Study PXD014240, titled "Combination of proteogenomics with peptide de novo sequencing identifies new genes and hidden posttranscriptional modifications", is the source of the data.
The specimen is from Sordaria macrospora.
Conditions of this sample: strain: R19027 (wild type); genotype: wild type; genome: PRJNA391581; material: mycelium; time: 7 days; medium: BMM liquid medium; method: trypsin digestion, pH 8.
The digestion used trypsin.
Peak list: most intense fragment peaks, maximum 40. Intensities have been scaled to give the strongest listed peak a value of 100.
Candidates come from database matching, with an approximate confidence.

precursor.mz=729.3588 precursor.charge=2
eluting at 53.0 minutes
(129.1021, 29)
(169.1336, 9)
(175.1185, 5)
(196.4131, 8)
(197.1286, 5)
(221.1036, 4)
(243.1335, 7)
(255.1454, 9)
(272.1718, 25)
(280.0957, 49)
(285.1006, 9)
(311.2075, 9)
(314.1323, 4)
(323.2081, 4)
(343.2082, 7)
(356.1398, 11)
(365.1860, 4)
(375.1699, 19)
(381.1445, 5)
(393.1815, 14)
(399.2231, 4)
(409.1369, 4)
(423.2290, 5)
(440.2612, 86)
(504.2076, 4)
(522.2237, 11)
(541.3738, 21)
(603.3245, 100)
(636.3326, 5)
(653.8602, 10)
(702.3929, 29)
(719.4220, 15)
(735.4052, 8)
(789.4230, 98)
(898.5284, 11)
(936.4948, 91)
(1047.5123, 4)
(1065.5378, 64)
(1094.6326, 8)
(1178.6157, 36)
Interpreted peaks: 175.1185: y1 +R; 272.1718: y2 +P; 343.2082: y3 +A; 440.2612: y4 +P; 603.3245: y5 +Y; 702.3929: y6 +V; 789.4230: y7 +S; 936.4948: y8 +F; 1065.5378: y9 +E; 1178.6157: y10 +L; 653.8602: y11(2+) +K; 280.0957: b2 +C(triox)K; 393.1815: b3 +L; 522.2237: b4 +E; 255.1454: y2-NH3; 375.1699: b3-H2O; 504.2076: b4-H2O; 365.1860: a3; 243.1335: LE internal
Ranked matches:
1. C(triox)KLEFSVYPAPR 90%
Modified residues: trioxidation on C1
Calculated mass: 1456.7021 Da
Source protein: Tubulin alpha chain (SMACR_04628, A0A8S9A4Y9)
Position in protein: 166-177
Stretches of unproven order: none